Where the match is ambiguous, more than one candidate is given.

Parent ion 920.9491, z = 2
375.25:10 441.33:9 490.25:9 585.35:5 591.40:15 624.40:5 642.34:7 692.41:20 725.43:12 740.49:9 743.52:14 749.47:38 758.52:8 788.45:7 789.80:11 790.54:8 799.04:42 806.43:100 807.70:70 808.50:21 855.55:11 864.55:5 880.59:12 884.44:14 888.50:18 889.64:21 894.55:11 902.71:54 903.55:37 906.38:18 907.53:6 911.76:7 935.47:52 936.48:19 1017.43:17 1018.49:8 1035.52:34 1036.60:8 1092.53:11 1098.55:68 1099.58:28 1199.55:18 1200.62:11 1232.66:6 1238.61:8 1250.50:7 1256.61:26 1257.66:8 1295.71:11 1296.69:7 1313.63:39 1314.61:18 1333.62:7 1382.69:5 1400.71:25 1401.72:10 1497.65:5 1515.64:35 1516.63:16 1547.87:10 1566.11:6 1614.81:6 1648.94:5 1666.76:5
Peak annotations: 375.25 is y3 +VTR; 490.25 is y4 +D; 591.40 is y5 +T; 692.41 is y6 +T; 749.47 is y7 +G; 806.43 is y8 +G; 935.47 is y9 +E; 1098.55 is y10 +Y; 1199.55 is y11 +T; 1256.61 is y12 +G; 1313.63 is y13 +G; 1400.71 is y14 +S; 1515.64 is y15 +D; 758.52 is y15^2; 1614.81 is y16 +V; 807.70 is y16^2; 864.55 is y17^2 +L; 441.33 is b4; 585.35 is b6 +SG; 642.34 is b7 +G; 743.52 is b8 +T; 906.38 is b9 +Y; 1035.52 is b10 +E; 1092.53 is b11 +G; 1250.50 is b13 +GT; 1666.76 is b17; 788.45 is y8-H2O; 1238.61 is y12-H2O; 1295.71 is y13-H2O; 1382.69 is y14-H2O; 1497.65 is y15-H2O; 799.04 is y16-H2O^2; 855.55 is y17-H2O^2; 624.40 is b7-H2O; 725.43 is b8-H2O; 888.50 is b9-H2O; 1017.43 is b10-H2O; 1232.66 is b13-H2O; 1333.62 is b14-H2O; 1648.94 is b17-H2O; 907.53 is b9+i; 936.48 is y9+i; 1018.49 is b10-H2O+i; 1036.60 is b10+i; 1099.58 is y10+i; 1200.62 is y11+i; 1257.66 is y12+i; 1314.61 is y13+i; 1401.72 is y14+i; 1516.63 is y15+i
Peptide call: LLVDSGGTYEGGTTDVTR, 99%
Mods: none
Chemical formula: C77H125N21O31
Monoisotopic mass: 1839.8850 Da
Protein match: Xaa-Pro aminopeptidase (SAMN02745229_03737, A0A1M6EIM7)
Protein positions: 412-429
Protein's organism: Butyrivibrio fibrisolvens
Measured neutral mass: 1839.884 Da
Cleavage: one end was not made by the enzyme

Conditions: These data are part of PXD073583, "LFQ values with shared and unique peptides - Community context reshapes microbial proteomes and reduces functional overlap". Conditions of this sample: medium: YCFA medium. Enzyme: trypsin. Peptide fragmentation: CID. The fragment scans are low resolution (about ±0.5 m/z).